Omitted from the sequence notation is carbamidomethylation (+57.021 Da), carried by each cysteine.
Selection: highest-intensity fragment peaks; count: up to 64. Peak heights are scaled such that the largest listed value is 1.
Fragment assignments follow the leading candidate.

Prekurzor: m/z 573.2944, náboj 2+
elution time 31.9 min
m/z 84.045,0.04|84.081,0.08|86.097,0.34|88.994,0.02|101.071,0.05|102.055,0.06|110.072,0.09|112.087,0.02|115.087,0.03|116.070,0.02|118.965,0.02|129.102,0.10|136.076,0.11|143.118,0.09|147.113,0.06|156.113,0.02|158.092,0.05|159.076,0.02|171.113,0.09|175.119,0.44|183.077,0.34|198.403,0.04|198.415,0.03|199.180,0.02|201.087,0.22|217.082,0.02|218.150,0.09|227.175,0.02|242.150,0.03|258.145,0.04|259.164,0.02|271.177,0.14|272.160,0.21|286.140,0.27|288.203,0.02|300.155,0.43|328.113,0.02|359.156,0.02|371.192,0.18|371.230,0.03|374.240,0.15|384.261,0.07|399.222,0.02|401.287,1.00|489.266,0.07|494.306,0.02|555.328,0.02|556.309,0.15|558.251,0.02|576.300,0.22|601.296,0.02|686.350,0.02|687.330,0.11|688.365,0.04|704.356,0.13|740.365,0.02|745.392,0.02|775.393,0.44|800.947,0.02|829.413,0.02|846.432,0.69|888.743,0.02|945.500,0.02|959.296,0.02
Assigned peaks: 84.05 imm. Q-NH3, 84.08 imm. K-NH3, 101.07 imm. Q, 102.06 a1+, 129.10 y1-H2O+, 143.12 int AV-CO, 147.11 y1+, 171.11 int AV, 183.08 b2-H2O+, 201.09 b2+, 218.15 y2+, 242.15 int AVA, 272.16 a3+, 300.16 b3+, 359.16 int SDGV, 371.19 b4+, 374.24 y4+, 489.27 y5+, 576.30 y6+, 686.35 y7-H2O+, 687.33 y7-NH3+, 704.36 y7+, 775.39 y8+, 829.41 y9-NH3+, 846.43 y9+, 945.50 y10+
Sequence: [Acetyl]-SAVAAQSDGVAK (0.99)
Modifications: acetylation on the N-terminus | Molecular formula: C47H80N14O19 | Mass error: +1.6 ppm | Backbone bonds with an ion: 9 of 11 | Protein: V-type proton ATPase subunit G (G4VCG8) | Protein's organism: Schistosoma mansoni | Order not shown by the fragments: S1-A2, G9-V10

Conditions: The sample was prepared from Schistosoma mansoni. Experimental condition: material: esophageal fragment; time: adult, 45 days after mouse infection. Peptides were produced with trypsin as the protease.